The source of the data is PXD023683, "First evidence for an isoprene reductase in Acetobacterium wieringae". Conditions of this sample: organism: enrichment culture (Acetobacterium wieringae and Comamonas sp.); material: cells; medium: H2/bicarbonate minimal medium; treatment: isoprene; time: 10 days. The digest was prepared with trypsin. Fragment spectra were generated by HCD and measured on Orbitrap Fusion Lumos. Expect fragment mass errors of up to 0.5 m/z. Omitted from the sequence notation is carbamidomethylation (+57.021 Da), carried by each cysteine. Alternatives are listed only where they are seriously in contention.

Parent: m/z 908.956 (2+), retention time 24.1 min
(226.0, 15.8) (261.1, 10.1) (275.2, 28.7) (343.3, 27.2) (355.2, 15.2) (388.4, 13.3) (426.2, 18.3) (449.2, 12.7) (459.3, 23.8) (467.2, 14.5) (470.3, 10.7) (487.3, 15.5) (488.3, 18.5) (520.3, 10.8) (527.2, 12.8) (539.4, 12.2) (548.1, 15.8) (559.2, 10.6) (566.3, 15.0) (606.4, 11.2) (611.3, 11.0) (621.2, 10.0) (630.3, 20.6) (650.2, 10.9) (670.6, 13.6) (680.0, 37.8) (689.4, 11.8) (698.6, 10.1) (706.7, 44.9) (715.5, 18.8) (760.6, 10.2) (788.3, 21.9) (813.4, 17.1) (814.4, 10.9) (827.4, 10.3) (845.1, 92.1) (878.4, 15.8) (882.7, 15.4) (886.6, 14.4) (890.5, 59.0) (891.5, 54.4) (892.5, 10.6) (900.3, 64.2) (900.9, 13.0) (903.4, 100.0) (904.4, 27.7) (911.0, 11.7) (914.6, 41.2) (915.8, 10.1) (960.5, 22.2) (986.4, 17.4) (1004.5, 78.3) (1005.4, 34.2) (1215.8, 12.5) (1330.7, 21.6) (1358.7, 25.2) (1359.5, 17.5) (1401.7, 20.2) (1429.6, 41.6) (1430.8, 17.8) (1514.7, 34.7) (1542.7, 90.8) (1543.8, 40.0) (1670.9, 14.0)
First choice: SRDNESVDTPQEALKK - 0.99
Formula: C74H125N23O30
Observed mass: 1815.897 Da
Residues the ladder does not order: S1-E5, P10-E12
Peaks accounted for: 903.4 is b8+; 1542.7 is b14+; 1004.5 is b9+; 900.3 is precursor-H2O++; 1429.6 is b13+; 914.6 is y8+; 1543.8 is b14+ M+1; 680.0 is b12++; 1005.4 is b9+ M+1; 275.2 is y2+; 904.4 is b8+ M+1; 1358.7 is b12+; 459.3 is y4+; 788.3 is b7+; 715.5 is b13++; 1430.8 is b13+ M+1; 1359.5 is b12+ M+1; 986.4 is b9-H2O+; 813.4 is y7+; 1670.9 is b15+; 388.4 is y3+; 1215.8 is y11+; 689.4 is b6+; 814.4 is y7+ M+1; 915.8 is y8+ M+1